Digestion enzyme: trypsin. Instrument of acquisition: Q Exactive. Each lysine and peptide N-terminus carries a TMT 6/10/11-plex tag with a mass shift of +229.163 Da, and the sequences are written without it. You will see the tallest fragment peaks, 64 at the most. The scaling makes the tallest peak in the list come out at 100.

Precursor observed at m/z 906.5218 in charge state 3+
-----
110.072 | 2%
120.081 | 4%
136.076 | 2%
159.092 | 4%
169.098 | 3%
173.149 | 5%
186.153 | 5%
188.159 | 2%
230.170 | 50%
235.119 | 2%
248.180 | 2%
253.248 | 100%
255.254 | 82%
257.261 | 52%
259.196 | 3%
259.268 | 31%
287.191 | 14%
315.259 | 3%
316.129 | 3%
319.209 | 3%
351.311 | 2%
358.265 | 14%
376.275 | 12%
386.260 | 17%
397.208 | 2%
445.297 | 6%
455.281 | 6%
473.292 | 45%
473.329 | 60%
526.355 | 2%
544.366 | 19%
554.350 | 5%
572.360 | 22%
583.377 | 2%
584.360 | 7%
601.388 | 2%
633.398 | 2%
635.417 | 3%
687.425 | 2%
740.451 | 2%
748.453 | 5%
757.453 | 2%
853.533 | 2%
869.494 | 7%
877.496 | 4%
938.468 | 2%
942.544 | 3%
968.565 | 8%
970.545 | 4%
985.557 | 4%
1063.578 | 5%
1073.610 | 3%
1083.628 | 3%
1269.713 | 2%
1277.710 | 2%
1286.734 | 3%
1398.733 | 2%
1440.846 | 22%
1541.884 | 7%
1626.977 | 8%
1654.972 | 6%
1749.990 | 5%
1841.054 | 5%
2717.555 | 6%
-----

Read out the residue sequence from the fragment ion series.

The precursor m/z of 906.5218 at charge 3+ translates to a neutral mass of 2716.544 Da.

Beginning at water plus a proton (19.018), read the y ions from the C-terminus:
y1 376.275: +357.257 = K(+229.16)
y2 473.329: +97.054 = P
y3 601.388: +128.059 = Q
y4 748.453: +147.065 = F
y5 877.496: +129.043 = E
y6 1063.578: +186.082 = W
y8 1277.710: +214.132 = a gap that may be L/I + T (this step gives no order)
y10 1749.990: +472.280 = a gap that may be D + K(+229.16) (this step gives no order)
Intact peptide (MH+) less the final y ion: 967.56 = a stretch that the mass alone does not identify

The b ions, taken from the N-terminus, build up from a proton (1.007):
b1 287.191: +286.184 = G with the terminal +229.16
b2 386.260: +99.069 = V
b3 473.292: +87.032 = S
b4 572.360: +99.068 = V
b6 740.451: +168.091 = a gap that may be A + P (this step gives no order)
b7 853.533: +113.082 = L/I
b8 968.565: +115.032 = D
b10 1440.846: +472.281 = a gap that may be D + K(+229.16) (this step gives no order)
b11 1541.884: +101.038 = T
b12 1654.972: +113.088 = L/I
b13 1841.054: +186.082 = W

Putting the steps together: GVSV{168.091}LD{472.281}TLWEFQPK. This is not a full sequence. L stands for leucine or isoleucine, which have the same mass.

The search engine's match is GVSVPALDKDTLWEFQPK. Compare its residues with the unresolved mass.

- PA: calculated 168.090, observed 168.091
- K(+229.16)D: calculated 472.285, observed 472.281
The whole peptide comes to 2716.541 Da, against 2716.544 measured.

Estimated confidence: 0.99
What each peak is:
immonium F	120.081
immonium W	159.092
int PA	169.098
cleaved tag	230.170
a1+	259.196
b1+	287.191
int WE	316.129
a2+	358.265
y1+	376.275
b2+	386.260
int PALD	397.208
a3+	445.297
b3-H2O+	455.281
b3+	473.292
y2+	473.329
a4+	544.366
b4-H2O+	554.350
b4+	572.360
y3-H2O+	583.377
y3-NH3+	584.360
y3+	601.388
int KDTL	687.425
b6+	740.451
y4+	748.453
b7+	853.533
int PALDKD	869.494
y5+	877.496
b8+	968.565
b14++	985.557
y6+	1063.578
y14++	1073.610
y8+	1277.710
b10+	1440.846
b11+	1541.884
a12+	1626.977
b12+	1654.972
y10+	1749.990
b13+	1841.054
precursor+	2717.555